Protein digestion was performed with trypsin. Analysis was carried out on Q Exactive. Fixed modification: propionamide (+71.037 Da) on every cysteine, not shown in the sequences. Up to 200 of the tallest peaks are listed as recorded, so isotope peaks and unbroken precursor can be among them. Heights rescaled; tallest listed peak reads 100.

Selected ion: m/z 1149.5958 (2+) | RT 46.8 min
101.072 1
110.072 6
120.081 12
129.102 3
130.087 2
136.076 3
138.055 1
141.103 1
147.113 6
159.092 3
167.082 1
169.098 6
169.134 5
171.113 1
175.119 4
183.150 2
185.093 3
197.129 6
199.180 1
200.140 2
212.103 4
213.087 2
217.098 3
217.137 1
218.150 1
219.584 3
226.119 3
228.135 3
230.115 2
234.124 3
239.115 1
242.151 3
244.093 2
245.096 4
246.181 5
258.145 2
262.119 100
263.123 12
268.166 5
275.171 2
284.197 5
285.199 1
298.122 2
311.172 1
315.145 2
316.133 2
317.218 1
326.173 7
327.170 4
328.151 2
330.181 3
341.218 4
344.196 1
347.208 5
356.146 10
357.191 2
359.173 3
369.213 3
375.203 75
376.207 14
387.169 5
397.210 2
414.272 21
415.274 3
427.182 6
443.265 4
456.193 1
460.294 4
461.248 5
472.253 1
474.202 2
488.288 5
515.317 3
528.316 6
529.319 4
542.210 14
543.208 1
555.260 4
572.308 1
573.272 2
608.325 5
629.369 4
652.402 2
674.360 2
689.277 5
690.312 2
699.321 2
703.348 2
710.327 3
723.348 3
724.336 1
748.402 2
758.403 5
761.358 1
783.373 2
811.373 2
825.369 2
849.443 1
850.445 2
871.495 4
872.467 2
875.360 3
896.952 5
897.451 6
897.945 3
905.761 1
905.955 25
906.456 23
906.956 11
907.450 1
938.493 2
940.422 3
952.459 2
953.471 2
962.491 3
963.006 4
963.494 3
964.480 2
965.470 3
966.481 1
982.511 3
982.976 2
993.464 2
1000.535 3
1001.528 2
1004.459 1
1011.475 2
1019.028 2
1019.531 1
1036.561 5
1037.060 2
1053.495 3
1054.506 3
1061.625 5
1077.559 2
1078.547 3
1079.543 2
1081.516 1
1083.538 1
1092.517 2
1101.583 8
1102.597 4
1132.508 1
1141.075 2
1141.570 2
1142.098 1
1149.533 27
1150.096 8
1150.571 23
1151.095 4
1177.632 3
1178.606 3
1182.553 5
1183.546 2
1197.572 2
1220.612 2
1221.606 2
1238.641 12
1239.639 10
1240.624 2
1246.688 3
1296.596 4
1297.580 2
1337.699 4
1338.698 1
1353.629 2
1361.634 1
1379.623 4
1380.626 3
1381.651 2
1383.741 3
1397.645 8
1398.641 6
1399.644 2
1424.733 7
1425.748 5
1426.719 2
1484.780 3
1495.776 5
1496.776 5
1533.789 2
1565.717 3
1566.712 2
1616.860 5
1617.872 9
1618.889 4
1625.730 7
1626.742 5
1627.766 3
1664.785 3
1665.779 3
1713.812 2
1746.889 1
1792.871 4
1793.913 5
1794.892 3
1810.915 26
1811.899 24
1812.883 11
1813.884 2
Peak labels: 110.072 H immonium | 120.081 F immonium | 129.102 y1-18 | 130.087 y1-17 | 141.103 internal PA-28 | 147.113 y1 | 167.082 internal PS-18 | 169.098 internal PA | 185.093 internal PS | 200.140 internal NL-28 | 228.135 internal NL | 234.124 a2 | 239.115 internal HT | 244.093 internal EN | 245.096 b2-17 | 246.181 y2 | 258.145 internal ASV | 262.119 b2 | 263.123 b2+i | 268.166 internal PAV | 298.122 internal PSM-18 | 316.133 internal PSM | 317.218 y3 | 341.218 internal NLL | 347.208 a3 | 357.191 b3-18 | 369.213 internal TPAV | 375.203 b3 | 376.207 b3+i | 387.169 internal PSMA | 414.272 y4 | 415.274 y4+i | 460.294 a4 | 474.202 internal PSMAS | 488.288 b4 | 515.317 y5 | 573.272 internal PSMASV | 629.369 y6 | 748.402 y14(2+) | 758.403 y7 | 871.495 y8 | 896.952 y17-18(2+) | 897.451 y17-18(2+)+i | 897.945 y17-18(2+)+2i | 905.955 y17(2+) | 906.456 y17(2+)+i | 906.956 y17(2+)+2i | 907.450 y17(2+)+3i | 962.491 y18(2+) | 982.511 y9-18 | 982.976 b18-17(2+) | 1000.535 y9 | 1019.028 y19(2+) | 1019.531 y19(2+)+i | 1101.583 y10 | 1141.075 prec-17(2+) | 1141.570 prec-17(2+)+i | 1220.612 y11-18 | 1221.606 y11-18+i | 1238.641 y11 | 1239.639 y11+i | 1337.699 y12 | 1338.698 y12+i | 1424.733 y13 | 1425.748 y13+i | 1495.776 y14 | 1496.776 y14+i | 1792.871 y17-18 | 1810.915 y17
Candidate: FNLLPSMASVHTELENTPAVK (confidence 99%)
PTMs: none; Mass error: +1.9 ppm; Explained intensity: 53%; Bond coverage: 17 of 20; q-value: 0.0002; Neutral mass: 2297.177 Da; Order not fixed by the main ion series: F1-N2, P5-M7
Likely also present: LGIAPVEPQTIVIDYSAPNVAK (2+, m/z 1148.14): 171.113 b2 | 218.150 y2 | 284.197 b3 | 528.316 y5 | 849.443 y8 | 964.480 y9 | 1077.559 y10